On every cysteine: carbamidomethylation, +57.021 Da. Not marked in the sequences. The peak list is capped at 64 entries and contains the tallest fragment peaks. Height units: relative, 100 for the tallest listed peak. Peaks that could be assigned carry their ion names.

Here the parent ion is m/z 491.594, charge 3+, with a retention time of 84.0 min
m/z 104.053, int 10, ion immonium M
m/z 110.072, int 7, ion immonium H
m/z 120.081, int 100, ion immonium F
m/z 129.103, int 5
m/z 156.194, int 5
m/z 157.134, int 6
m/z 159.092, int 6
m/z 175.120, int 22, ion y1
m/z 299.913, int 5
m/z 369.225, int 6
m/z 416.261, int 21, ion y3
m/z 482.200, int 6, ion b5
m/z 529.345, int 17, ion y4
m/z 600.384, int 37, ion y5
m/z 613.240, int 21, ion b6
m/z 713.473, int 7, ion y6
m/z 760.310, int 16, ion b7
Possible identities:
#1 HGTDAMFLALLQR | 99%
Molecular formula: C65H105N19O18S
Matched intensity: 89%
Observed mass: 1471.760 Da

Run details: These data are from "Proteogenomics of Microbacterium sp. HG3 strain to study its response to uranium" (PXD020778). The specimen is from Microbacterium sp. The sample: strain: HG3. Peptides were generated by digestion with trypsin. The instrument in this experiment was Q Exactive HF.